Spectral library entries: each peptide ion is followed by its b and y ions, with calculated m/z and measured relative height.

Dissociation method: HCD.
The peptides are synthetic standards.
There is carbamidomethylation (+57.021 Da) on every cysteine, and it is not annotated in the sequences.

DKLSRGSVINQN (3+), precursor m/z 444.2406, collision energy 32
133.061,70(y1) 244.129,11(b2) 261.119,3(y2)
300.677,2(b5(2+)) 357.213,8(b3) 372.704,11(b7(2+))
422.238,100(b8(2+)) 444.245,11(b4) 478.780,29(b9(2+))
535.801,19(b10(2+)) 599.831,3(b11(2+)) 600.346,22(b5)
657.368,2(b6) 744.400,9(b7) 843.468,38(b8)
956.552,13(b9) 1070.595,7(b10)

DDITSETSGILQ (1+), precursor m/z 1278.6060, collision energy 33
147.076,34(y1) 231.061,11(b2) 260.160,90(y2)
344.145,68(b3) 373.245,4(y3) 430.266,5(y4)
445.193,100(b4) 517.298,8(y5) 532.225,16(b5)
618.346,9(y6) 661.268,25(b6) 762.315,30(b7)
849.347,4(b8) 906.369,22(b9) 1019.453,8(b10)

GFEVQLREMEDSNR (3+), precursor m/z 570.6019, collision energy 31
175.119,4(y1) 205.097,25(b2) 334.140,12(b3)
376.194,14(y3) 433.208,2(b4) 491.221,7(y4)
518.727,10(y8(2+)) 575.269,20(y9(2+)) 620.263,6(y5)
639.299,44(y10(2+)) 688.833,68(y11(2+)) 751.304,2(y6)
753.354,100(y12(2+)) 880.346,3(y7) 959.495,2(b8)

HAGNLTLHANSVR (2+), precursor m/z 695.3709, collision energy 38
175.119,28(y1) 209.103,100(b2) 266.125,8(b3)
274.187,3(y2) 342.183,5(y6(2+)) 361.219,4(y3)
380.168,15(b4) 449.249,4(y8(2+)) 458.243,5(b9(2+))
475.262,7(y4) 493.252,6(b5) 546.299,24(y5)
594.299,6(b6) 626.841,6(y12(2+)) 683.358,38(y6)
707.383,10(b7) 796.442,27(y7) 844.442,3(b8)
897.490,38(y8) 915.480,3(b9) 1010.574,16(y9)
1124.617,12(y10) 1181.639,72(y11) 1252.676,46(y12)

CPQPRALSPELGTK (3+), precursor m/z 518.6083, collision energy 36
147.113,67(y1) 248.160,24(y2) 258.091,12(b2)
305.182,43(y3) 322.684,16(y6(2+)) 386.149,18(b3)
418.266,42(y4) 455.732,3(b8(2+)) 536.311,3(y10(2+))
547.309,12(y5) 568.779,4(b10(2+)) 584.838,100(y11(2+))
644.361,36(y6) 648.867,33(y12(2+)) 697.394,62(y13(2+))
731.393,18(y7) 823.424,4(b7) 910.456,10(b8)
1136.552,4(b10) 1168.668,4(y11)

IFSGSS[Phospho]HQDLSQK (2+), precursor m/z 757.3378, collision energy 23
147.113,11(y1) 261.160,14(b2) 275.171,7(y2)
362.203,30(y3) 475.287,26(y4) 583.746,15(y10(2+))
590.314,12(y5) 627.262,100(y11(2+)) 700.796,35(y12(2+))
718.373,8(y6) 855.432,9(y7) 924.361,4(b8)
1022.430,6(y8) 1039.388,20(b9) 1152.472,20(b10)
1166.484,7(y10) 1239.504,5(b11) 1253.516,19(y11)
1367.563,8(b12)

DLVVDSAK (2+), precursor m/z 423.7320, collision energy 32
147.113,20(y1) 218.150,15(y2) 229.118,58(b2)
305.182,46(y3) 309.676,1(y6(2+)) 328.187,5(b3)
420.209,45(y4) 519.277,83(y5) 618.346,100(y6)

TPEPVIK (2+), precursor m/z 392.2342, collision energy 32
147.113,28(y1) 199.108,44(b2) 228.663,3(y4(2+))
260.197,35(y2) 328.150,6(b3) 341.710,82(y6(2+))
359.265,6(y3) 425.203,2(b4) 456.318,100(y4)
524.271,6(b5) 585.361,18(y5) 682.413,22(y6)

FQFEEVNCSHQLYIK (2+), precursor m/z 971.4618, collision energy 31
147.113,16(y1) 260.197,24(y2) 276.134,100(b2)
423.203,20(b3) 423.260,24(y3) 536.344,14(y4)
552.245,14(b4) 631.322,6(y10(2+)) 664.403,8(y5)
681.288,14(b5) 695.843,8(y11(2+)) 703.793,6(b11(2+))
760.364,18(y12(2+)) 780.356,8(b6) 801.462,12(y6)
833.898,57(y13(2+)) 841.867,6(b13(2+)) 888.494,14(y7)
897.928,8(y14(2+)) 898.409,8(b14(2+)) 1048.524,24(y8)
1162.567,67(y9) 1261.636,35(y10) 1278.521,4(b10)
1390.678,29(y11) 1406.579,12(b11) 1519.721,27(y12)
1666.789,31(y13) 1682.727,6(b13)

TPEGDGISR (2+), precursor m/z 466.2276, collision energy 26
175.119,4(y1) 199.108,14(b2) 262.151,10(y2)
328.150,7(b3) 415.704,100(y8(2+)) 432.257,9(y4)
500.199,2(b5) 547.283,5(y5) 604.305,28(y6)
733.348,28(y7) 830.400,6(y8)

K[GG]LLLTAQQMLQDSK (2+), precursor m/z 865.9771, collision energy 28
147.113,3(y1) 234.145,18(y2) 349.172,19(y3)
356.229,35(b2) 469.313,65(b3) 477.230,21(y4)
582.397,45(b4) 590.314,20(y5) 683.445,16(b5)
721.355,17(y6) 754.482,11(b6) 849.413,15(y7)
882.541,8(b7) 977.472,22(y8) 1010.599,7(b8)
1048.509,50(y9) 1141.640,9(b9) 1149.557,100(y10)
1254.724,9(b10) 1262.641,75(y11) 1375.725,78(y12)
1382.782,5(b11) 1488.809,10(y13) 1497.809,6(b12)

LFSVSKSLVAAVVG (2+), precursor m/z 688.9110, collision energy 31
175.108,66(y2) 261.160,35(b2) 274.176,7(y3)
348.192,11(b3) 416.250,1(y5) 431.755,2(b8(2+))
447.260,5(b4) 481.289,12(b9(2+)) 515.319,4(y6)
516.808,49(b10(2+)) 534.292,5(b5) 552.327,40(b11(2+))
601.861,2(b12(2+)) 662.387,5(b6) 749.419,4(b7)
862.503,10(b8) 930.562,2(y10) 961.572,20(b9)
1032.609,30(b10) 1103.646,100(b11) 1116.662,3(y12)
1202.714,35(b12)